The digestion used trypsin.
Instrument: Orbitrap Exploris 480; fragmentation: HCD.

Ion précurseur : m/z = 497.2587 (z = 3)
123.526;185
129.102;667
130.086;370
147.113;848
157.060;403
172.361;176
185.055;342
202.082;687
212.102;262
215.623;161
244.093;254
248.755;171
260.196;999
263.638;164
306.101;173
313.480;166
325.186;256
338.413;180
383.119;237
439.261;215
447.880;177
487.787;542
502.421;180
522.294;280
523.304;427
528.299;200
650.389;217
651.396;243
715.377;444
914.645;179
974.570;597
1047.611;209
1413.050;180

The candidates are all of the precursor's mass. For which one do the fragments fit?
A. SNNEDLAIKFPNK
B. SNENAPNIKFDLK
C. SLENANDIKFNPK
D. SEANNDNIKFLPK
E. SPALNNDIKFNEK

B = SNENAPNIKFDLK.

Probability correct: 99%
Peaks accounted for:
| m/z | ion |
|---|---|
| 147.113 | y1 |
| 260.196 | y2 |
| 522.294 | y4 |
| 650.389 | y5 |
| 439.261 | y7^2 |
| 974.570 | y8 |
| 487.787 | y8^2 |
| 523.304 | y9^2 |
| 202.082 | b2 |
| 129.102 | y1-H2O |
| 130.086 | y1-NH3 |
| 185.055 | b2-NH3 |
| 212.102 | int PN |
| 244.093 | int NE |
| 325.186 | int PNI |
| 715.377 | int PNIKFD |